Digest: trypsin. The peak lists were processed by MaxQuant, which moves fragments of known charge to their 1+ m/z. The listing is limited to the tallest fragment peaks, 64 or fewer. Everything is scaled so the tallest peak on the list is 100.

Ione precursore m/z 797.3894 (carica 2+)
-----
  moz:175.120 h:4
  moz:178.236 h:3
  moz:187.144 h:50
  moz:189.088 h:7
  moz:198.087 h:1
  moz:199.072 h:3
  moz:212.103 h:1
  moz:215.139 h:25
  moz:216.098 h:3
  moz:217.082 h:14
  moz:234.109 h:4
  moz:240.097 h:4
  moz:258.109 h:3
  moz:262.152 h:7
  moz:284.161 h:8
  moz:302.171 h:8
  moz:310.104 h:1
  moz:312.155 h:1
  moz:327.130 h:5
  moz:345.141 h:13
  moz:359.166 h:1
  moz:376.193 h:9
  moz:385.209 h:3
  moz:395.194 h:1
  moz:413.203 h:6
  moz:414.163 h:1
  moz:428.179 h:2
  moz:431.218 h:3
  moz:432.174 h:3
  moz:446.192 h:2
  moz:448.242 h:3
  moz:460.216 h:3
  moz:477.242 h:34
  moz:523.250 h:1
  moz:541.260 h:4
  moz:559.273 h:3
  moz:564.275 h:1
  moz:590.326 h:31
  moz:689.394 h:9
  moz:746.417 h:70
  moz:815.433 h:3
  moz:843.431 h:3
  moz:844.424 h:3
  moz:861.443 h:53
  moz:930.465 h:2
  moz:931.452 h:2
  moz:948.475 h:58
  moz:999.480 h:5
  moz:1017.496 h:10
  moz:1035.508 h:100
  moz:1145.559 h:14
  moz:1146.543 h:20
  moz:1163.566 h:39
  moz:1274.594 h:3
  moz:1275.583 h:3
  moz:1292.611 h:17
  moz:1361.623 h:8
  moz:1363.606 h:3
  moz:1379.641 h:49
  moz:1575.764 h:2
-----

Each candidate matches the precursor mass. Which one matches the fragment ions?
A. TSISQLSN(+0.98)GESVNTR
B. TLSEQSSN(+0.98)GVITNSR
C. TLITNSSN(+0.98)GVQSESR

It is B, TLSEQSSN(+0.98)GVITNSR. Matches among the b and y ions: 4 for A, 17 for B and 4 for C.

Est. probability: 99%
Fragment annotation: 175.120 y1 | 262.152 y2 | 376.193 y3 | 477.242 y4 | 590.326 y5 | 689.394 y6 | 746.417 y7 | 861.443 y8 | 948.475 y9 | 1035.508 y10 | 1163.566 y11 | 1292.611 y12 | 1379.641 y13 | 215.139 b2 | 302.171 b3 | 431.218 b4 | 559.273 b5 | 359.166 y3-NH3 | 460.216 y4-NH3 | 843.431 y8-H2O | 844.424 y8-NH3 | 930.465 y9-H2O | 931.452 y9-NH3 | 1017.496 y10-H2O | 1145.559 y11-H2O | 1146.543 y11-NH3 | 1274.594 y12-H2O | 1275.583 y12-NH3 | 1361.623 y13-H2O | 284.161 b3-H2O | 413.203 b4-H2O | 541.260 b5-H2O | 187.144 a2 | 189.088 internal SE-CO | 198.087 internal QS-H2O | 199.072 internal SE-H2O | 216.098 internal QS | 217.082 internal SE | 240.097 internal EQ-H2O | 258.109 internal EQ | 327.130 internal SEQ-H2O | 345.141 internal SEQ | 385.209 internal N(+0.98)GVI | 432.174 internal SEQS